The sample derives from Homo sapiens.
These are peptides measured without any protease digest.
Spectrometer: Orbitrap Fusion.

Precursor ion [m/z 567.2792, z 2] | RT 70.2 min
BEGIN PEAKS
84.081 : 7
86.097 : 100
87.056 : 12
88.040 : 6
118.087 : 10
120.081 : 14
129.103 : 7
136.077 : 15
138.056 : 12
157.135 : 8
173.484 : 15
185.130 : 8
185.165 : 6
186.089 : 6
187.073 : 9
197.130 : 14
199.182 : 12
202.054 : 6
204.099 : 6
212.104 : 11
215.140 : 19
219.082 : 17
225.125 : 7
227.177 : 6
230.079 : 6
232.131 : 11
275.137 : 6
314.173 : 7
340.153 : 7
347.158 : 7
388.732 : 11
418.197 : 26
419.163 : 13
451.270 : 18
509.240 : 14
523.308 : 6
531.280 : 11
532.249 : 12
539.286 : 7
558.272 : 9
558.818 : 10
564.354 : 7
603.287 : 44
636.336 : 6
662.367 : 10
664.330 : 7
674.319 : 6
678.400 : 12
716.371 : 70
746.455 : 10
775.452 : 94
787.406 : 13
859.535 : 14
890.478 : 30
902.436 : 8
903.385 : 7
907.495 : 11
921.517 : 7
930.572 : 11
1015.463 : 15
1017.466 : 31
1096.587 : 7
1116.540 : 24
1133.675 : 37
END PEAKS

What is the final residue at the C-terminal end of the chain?
Valine, i.e. V.

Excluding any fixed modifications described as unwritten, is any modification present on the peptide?
Yes, oxidation on M2.

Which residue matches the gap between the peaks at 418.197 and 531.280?
Difference 113.083, in line with leucine or isoleucine (L/I) (residue mass 113.084).

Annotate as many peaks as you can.
ion	m/z
immonium L/I	86.10
immonium N	87.06
immonium D	88.04
y1	118.09
b2	219.08
y2	232.13
AEL internal	314.17
y3	347.16
y4	418.20
b4	419.16
y5	531.28
b5	532.25
b6-64	539.29
b6	603.29
b7	716.37
b8	787.41
b9	902.44

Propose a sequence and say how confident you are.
{"AM[Oxidation]AELAIADNV": 0.99}

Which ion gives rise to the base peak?
m/z 86.097 corresponds to immonium L/I, i.e. the immonium ion of leucine or isoleucine.

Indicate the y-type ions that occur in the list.
y1, y2, y3, y4 and y5.

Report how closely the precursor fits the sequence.
From the calculated m/z, 567.2790, an error of +0.4 ppm follows.